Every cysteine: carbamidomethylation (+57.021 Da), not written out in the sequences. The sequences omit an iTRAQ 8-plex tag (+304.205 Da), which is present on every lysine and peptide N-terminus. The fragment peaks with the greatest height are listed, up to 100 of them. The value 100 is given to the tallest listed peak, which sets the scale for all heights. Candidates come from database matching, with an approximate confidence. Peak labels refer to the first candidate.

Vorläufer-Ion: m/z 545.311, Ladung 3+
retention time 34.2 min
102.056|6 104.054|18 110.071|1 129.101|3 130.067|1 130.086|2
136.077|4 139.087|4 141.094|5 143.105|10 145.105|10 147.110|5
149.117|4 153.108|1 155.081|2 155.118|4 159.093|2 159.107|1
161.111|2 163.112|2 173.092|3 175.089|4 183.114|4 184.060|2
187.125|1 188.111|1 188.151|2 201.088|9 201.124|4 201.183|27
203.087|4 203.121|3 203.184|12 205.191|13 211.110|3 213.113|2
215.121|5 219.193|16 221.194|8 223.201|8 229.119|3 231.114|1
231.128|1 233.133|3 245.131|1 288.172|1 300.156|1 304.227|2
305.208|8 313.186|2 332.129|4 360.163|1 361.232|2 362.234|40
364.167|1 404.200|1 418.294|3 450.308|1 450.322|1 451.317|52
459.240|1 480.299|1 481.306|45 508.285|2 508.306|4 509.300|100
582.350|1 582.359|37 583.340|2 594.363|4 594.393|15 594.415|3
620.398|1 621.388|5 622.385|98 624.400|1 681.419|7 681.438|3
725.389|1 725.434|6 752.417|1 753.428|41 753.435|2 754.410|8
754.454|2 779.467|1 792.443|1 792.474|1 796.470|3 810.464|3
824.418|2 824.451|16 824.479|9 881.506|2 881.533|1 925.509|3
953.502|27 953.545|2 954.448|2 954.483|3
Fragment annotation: 102.056 Imm-E; 104.054 Imm-M; 173.092 internal AE-28; 201.088 internal AE; 201.124 internal EV-28; 203.121 internal VM-28; 229.119 internal EV; 231.114 internal VM; 245.131 internal IM; 300.156 internal AEV; 332.129 internal MAE; 362.234 b1; 451.317 y1; 481.306 a2; 509.300 b2; 582.359 y2; 594.393 a3; 622.385 b3; 681.419 y3; 725.434 a4; 753.428 b4; 796.470 a5; 810.464 y4; 824.451 b5; 881.506 y5; 925.509 a6; 953.502 b6
Call: GFIMAEVMK
Est. probability: 99%
PTMs: only the fixed ones; Elemental formula: C60[13C]14H124N16[15N]2O18S2; Calculated monoisotopic mass: 1632.9193 Da; Share of listed intensity explained: 67%; Cleavages seen: 8 of 8; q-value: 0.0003; From protein: Obg-like ATPase 1 (OLA1, A0ABI7WIV4); Protein's organism: Felis catus; Precursor neutral mass: 1632.911 Da; Stretches of unproven order: none

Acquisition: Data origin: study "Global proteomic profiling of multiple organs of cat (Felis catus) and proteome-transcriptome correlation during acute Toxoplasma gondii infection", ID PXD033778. Biological source: Felis catus. Sample details: time: 7 days post-infection. The protease used was trypsin. Instrument | TripleTOF 5600.